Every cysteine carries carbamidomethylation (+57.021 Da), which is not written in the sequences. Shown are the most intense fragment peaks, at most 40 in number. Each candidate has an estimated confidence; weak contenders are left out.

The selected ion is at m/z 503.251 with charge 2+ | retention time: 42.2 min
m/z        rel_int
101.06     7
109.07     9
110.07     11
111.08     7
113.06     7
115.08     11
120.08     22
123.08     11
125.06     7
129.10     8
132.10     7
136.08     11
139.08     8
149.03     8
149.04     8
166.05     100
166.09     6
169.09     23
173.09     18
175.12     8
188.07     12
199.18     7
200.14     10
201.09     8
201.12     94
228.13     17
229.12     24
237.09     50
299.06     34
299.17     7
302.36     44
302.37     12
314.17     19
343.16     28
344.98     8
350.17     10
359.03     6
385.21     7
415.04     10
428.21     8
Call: DLNLAELAM[Oxidation] (confidence 99%)
Modifications: oxidation on M9
Formula: C42H72N10O16S
Calculated monoisotopic mass: 1004.4848 Da
Explained intensity: 56%
Bonds covered: 5 of 8
Observed mass: 1004.487 Da
Specificity: one end was not made by the enzyme
Order not shown by the fragments: D1-L2, L4-E6
Ions assigned: 166.05 y1, 201.12 a2, 237.09 y2, 343.16 b3, 229.12 b2, 314.17 int LAE, 173.09 y2-CH4SO, 228.13 int LN, 350.17 y3, 200.14 int LN-CO, 428.21 int NLAE, 201.09 int AE, 299.17 int NLA, 385.21 int AELA

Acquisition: Source organism: Legionella pneumophila. Protease for the digest: trypsin. MS2 spectra: HCD, acquired on Q Exactive.